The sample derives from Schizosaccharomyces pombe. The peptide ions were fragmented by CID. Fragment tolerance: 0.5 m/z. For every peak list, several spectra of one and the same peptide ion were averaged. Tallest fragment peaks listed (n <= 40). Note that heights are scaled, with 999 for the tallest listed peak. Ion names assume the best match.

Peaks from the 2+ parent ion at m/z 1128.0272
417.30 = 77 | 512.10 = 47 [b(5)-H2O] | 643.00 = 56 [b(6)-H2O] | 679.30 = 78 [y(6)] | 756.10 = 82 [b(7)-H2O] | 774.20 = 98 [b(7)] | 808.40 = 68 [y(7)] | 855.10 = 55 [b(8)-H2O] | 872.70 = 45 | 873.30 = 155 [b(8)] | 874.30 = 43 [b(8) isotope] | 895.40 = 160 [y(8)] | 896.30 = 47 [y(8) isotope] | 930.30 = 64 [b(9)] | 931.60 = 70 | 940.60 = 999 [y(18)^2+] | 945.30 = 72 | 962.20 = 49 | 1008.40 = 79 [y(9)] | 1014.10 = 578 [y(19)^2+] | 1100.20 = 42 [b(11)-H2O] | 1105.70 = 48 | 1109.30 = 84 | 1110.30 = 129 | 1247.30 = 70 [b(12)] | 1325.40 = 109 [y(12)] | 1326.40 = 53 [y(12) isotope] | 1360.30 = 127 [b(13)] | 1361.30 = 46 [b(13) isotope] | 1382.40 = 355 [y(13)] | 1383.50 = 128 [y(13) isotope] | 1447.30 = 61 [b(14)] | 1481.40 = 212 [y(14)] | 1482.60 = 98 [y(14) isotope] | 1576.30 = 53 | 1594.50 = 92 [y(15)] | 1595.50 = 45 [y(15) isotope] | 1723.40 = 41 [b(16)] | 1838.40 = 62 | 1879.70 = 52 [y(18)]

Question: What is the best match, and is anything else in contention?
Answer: EVFPGMIVGGMELSEFDGANR (confidence 0.99)

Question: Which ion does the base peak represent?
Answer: That's y(18)^2+ at m/z 940.60, in other words the last 18 residues (PGMIVGGMELSEFDGANR), charge 2+.

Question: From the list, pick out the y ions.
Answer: y6, y7, y8, y9, y12, y13, y14, y15, y18 and y19.

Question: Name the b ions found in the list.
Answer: b7, b8, b9, b12, b13, b14 and b16.

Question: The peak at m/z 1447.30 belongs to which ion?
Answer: m/z 1447.30 corresponds to b(14), i.e. the first 14 residues (EVFPGMIVGGMELS), charge 1+.